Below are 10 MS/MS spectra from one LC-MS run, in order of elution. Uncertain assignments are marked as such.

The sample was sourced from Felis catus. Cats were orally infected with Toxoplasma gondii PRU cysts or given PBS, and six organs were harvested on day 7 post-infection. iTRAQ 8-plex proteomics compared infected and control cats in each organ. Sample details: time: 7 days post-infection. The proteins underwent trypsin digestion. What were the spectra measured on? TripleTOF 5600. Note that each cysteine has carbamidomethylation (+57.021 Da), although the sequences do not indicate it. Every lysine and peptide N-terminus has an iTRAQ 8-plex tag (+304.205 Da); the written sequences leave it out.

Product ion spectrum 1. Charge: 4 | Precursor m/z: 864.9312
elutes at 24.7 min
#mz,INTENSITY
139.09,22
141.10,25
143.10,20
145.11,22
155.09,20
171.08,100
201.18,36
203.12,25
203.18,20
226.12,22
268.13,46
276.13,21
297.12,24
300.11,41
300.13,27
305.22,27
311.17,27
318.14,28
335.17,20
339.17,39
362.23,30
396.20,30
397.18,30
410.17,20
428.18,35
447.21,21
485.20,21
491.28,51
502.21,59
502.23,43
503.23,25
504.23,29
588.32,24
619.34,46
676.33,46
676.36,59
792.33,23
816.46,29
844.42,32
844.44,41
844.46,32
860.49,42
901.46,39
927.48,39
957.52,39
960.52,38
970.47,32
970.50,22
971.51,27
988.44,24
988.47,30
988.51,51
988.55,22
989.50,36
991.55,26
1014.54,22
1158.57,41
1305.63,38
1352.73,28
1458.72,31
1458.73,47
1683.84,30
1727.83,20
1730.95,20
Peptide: unknown

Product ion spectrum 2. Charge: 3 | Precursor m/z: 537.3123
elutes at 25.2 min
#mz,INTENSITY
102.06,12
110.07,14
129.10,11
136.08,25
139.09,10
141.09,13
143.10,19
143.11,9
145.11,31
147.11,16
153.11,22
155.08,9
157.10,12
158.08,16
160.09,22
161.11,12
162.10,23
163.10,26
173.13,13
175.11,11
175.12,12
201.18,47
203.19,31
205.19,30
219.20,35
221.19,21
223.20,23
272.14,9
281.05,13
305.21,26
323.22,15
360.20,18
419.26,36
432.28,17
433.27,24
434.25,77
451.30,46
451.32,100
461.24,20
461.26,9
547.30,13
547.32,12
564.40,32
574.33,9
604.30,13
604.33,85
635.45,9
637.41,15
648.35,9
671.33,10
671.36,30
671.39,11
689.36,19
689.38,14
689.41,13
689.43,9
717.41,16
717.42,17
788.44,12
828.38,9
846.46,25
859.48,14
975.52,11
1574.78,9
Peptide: AVENQEALK (weak)
Ion assignments: 451.32 [y1], 564.40 [y2], 635.45 [y3], 846.46 [b5], 975.52 [b6]

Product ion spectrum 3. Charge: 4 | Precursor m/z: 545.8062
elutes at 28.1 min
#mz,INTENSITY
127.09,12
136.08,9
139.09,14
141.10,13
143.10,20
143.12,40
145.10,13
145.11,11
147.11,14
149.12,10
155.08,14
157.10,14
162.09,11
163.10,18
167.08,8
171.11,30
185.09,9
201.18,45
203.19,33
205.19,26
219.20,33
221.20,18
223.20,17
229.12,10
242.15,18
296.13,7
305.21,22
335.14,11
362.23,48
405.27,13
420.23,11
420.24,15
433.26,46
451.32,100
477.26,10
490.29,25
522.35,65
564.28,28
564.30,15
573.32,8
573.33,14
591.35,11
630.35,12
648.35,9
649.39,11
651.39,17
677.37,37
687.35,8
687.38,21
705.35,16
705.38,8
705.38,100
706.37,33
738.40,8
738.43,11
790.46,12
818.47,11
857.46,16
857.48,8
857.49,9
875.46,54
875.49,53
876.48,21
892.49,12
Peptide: unidentified

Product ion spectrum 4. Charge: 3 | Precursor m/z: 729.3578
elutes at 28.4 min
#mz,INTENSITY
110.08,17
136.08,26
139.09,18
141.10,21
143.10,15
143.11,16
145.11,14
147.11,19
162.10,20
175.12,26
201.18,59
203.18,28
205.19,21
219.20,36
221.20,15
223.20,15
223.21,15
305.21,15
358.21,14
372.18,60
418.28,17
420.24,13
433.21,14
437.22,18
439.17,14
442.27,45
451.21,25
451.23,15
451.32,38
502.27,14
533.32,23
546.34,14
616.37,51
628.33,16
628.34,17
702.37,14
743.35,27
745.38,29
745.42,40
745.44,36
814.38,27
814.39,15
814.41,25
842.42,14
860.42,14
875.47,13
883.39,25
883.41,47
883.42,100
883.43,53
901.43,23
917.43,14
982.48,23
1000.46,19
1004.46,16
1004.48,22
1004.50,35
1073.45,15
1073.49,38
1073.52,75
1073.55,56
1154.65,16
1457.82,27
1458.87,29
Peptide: none found

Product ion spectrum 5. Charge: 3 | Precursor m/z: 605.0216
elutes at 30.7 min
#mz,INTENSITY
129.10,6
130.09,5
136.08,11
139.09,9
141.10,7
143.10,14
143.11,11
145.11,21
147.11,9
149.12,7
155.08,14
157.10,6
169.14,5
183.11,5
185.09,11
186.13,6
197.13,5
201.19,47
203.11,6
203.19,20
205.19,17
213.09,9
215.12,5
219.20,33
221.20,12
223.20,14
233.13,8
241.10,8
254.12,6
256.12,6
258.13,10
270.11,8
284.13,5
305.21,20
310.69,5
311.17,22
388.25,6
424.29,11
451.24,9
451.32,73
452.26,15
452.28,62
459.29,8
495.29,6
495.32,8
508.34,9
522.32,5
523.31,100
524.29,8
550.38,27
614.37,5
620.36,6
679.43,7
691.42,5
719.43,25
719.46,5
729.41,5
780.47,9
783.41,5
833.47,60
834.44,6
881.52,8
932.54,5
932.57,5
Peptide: none found

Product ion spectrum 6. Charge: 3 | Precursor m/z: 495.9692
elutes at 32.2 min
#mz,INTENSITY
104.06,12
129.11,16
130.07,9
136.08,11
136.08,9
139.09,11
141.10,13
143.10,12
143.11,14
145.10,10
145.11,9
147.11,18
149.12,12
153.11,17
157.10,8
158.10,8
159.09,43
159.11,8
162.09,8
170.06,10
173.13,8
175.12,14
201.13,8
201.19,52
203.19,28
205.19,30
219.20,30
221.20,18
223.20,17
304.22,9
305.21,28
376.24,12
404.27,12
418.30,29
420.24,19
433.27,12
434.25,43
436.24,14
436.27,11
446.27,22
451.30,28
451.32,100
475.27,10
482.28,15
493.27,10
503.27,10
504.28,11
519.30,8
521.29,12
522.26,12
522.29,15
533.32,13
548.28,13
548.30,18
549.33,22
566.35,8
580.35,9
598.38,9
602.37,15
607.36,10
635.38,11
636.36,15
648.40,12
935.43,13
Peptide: unassigned

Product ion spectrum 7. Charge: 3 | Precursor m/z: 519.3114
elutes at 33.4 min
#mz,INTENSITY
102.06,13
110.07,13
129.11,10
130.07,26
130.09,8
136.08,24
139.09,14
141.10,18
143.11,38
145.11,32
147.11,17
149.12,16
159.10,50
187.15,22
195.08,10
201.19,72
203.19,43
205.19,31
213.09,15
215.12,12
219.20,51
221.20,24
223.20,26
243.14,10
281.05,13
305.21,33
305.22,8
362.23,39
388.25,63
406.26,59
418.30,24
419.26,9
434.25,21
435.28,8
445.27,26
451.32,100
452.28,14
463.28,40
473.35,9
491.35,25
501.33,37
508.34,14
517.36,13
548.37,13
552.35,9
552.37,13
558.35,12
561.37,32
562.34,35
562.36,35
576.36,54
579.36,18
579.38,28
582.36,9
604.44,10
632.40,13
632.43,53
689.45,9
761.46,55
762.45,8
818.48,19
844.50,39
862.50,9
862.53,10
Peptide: ASILEMRK (weak)
Ion assignments: 305.21 [intact tag], 434.25 [y4^2+], 435.28 [a2], 445.27 [b2-H2O], 451.32 [y1], 463.28 [b2], 548.37 [a3], 558.35 [b3-H2O], 576.36 [b3], 689.45 [b4], 818.48 [b5]

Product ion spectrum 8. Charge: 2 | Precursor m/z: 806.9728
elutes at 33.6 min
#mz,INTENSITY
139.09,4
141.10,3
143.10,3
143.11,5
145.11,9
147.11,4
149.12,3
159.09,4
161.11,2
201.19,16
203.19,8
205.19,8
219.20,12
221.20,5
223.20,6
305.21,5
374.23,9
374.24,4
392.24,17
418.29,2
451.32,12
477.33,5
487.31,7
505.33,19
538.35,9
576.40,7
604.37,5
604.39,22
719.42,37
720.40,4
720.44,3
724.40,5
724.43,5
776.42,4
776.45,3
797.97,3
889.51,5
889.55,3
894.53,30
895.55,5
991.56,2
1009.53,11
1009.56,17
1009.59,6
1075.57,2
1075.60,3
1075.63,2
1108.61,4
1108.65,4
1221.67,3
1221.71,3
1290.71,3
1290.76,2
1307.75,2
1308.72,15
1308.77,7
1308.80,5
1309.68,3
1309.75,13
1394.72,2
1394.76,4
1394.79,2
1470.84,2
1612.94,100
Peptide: SLDREVASK (moderate)
Ion assignments: 305.21 [intact tag], 392.24 [b1], 451.32 [y1], 477.33 [a2], 487.31 [b2-H2O], 505.33 [b2], 538.35 [y2], 776.45 [b4], 797.97 [precursor-H2O^2+], 1075.60 [b7], 1221.71 [y8], 1612.94 [precursor]

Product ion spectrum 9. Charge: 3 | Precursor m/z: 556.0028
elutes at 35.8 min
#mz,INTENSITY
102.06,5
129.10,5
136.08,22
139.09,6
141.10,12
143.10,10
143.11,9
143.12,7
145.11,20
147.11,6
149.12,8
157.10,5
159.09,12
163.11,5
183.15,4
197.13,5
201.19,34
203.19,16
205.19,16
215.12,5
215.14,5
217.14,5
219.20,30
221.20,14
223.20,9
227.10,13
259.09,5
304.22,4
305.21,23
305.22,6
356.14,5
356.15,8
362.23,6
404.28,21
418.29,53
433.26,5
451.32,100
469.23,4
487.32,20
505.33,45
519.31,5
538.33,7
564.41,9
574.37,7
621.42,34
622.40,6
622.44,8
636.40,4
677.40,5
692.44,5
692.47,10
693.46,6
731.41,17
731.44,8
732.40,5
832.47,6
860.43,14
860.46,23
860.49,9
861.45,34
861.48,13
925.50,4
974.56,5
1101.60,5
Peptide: LSPEELAGLK selected as M+1 (strong)
Modifications: only the fixed ones
Theoretical neutral mass: 1663.9970 Da
Residues whose order the peaks leave open: P3-E4
Ion assignments: 305.21 [intact tag], 418.29 [b1], 451.32 [y1], 469.23 [PEEL internal], 487.32 [b2-H2O], 505.33 [b2], 564.41 [y2], 574.37 [a3], 621.42 [y3], 692.47 [y4], 731.41 [b4], 860.46 [b5], 1101.60 [b8]

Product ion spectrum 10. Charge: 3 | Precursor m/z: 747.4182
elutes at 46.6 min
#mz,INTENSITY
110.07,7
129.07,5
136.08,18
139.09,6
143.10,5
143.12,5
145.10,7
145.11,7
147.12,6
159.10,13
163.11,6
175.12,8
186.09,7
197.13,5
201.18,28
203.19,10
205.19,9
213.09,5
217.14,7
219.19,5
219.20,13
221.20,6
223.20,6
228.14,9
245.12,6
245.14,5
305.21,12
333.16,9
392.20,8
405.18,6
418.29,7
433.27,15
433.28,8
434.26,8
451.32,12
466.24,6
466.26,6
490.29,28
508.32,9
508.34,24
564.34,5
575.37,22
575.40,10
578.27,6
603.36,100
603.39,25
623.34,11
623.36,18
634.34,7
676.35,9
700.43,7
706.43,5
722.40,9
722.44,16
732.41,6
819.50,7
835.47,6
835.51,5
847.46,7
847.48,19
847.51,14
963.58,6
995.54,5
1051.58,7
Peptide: no reliable match